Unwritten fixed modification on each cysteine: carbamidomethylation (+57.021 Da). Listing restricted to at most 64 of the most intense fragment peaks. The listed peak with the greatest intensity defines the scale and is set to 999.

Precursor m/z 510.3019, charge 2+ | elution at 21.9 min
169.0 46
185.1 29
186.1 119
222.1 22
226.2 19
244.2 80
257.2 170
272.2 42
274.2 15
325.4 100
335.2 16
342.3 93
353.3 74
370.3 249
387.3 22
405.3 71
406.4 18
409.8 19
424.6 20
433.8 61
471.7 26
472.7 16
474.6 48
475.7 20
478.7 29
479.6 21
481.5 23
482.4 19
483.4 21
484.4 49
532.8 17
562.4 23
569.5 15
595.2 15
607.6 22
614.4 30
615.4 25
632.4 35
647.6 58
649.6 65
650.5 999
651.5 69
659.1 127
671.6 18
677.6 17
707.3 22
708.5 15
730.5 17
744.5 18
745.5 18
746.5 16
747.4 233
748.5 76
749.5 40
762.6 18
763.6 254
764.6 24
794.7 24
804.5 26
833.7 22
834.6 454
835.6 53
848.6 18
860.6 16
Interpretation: GQALPEVVAK[+8.0142]
Certainty: 99%
Not ruled out: none
Elemental formula: C39[13C]6H78N10[15N]2O14; Theoretical neutral mass: 1018.5902 Da; Intensity explained: 62%; Bonds covered: 5 of 9; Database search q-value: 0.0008; Protein match: Cytosolic 10-formyltetrahydrofolate dehydrogenase (Aldh1l1, Q8R0Y6); Residues: 63-72; Protein's organism: Mus musculus
Assigned peaks: y6 at 650.5, y8 at 834.6, y7 at 763.6, b4 at 370.3, b3 at 257.2, b2 at 186.1, y3 at 325.4, a4 at 342.3, b4-NH3 at 353.3, y6 isotope at 651.5, y8 isotope at 835.6, b2-NH3 at 169.0, y6-H2O at 632.4, b8 at 794.7, y7 isotope at 764.6

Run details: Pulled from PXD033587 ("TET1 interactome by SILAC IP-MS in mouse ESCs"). The sample was prepared from Mus musculus. Digestion of the proteins employed trypsin. Precursors were fragmented using CID; instrument: LTQ Orbitrap Velos. Fragment masses are of low resolution, good to about 0.5 m/z.